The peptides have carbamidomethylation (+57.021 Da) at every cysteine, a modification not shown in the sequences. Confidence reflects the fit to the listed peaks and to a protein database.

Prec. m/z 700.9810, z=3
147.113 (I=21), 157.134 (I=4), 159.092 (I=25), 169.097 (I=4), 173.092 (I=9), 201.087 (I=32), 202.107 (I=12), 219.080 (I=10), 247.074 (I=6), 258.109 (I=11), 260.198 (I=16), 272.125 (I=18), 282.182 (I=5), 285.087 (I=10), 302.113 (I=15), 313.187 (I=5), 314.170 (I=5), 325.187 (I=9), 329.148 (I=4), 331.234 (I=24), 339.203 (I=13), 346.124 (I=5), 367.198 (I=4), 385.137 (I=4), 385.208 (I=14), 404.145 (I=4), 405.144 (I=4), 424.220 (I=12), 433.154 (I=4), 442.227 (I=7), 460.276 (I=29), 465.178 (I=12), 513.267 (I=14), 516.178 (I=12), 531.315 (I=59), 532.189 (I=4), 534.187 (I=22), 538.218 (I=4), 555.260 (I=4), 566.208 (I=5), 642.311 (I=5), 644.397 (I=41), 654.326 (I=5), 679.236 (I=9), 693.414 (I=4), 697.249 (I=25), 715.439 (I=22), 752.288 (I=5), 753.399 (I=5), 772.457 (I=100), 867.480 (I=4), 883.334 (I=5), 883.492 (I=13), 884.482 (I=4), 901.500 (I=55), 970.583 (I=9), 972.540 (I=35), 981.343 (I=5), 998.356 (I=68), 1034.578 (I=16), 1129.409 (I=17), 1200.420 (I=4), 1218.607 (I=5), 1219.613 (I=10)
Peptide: MGSEEYWDMAEGALAEALK (very strong, 99%)
Modified residues: none
Elemental formula: C91H137N21O32S2
Calculated mass: 2099.9180 Da
Precursor mass error: +1.5 ppm
Intensity explained: 78%
Bond coverage: 15 of 18
Annotated peaks: {"147.113": "y1+", "159.092": "imm W", "173.092": "internal-AE-CO", "201.087": "internal-AE", "219.080": "internal-DM-CO", "247.074": "internal-DM", "258.109": "internal-AEG", "260.198": "y2+", "272.125": "internal-AEA", "302.113": "internal-WD", "313.187": "internal-GALA", "314.170": "internal-LAE", "329.148": "internal-AEGA", "331.234": "y3+", "346.124": "internal-SEE", "385.208": "internal-ALAE", "405.144": "b4+", "433.154": "internal-WDM", "460.276": "y4+", "465.178": "internal-YWD", "516.178": "b5-H2O+", "531.315": "y5+", "534.187": "b5+", "644.397": "y6+", "679.236": "b6-H2O+", "697.249": "b6+", "715.439": "y7+", "772.457": "y8+", "883.334": "b7+", "883.492": "y9-H2O+", "901.500": "y9+", "972.540": "y10+", "998.356": "b8+", "1218.607": "y12+"}

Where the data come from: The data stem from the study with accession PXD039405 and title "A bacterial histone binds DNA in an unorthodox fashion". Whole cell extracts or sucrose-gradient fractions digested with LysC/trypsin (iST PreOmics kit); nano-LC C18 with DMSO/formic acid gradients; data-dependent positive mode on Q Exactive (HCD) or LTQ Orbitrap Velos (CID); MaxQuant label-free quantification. Conditions of this sample: organism: Bdellovibrio bacteriovorus; material: cells; extract: whole cell extract; method: Q Exactive, HCD, 120 min gradient. Proteins were cut into peptides with trypsin. These are HCD spectra.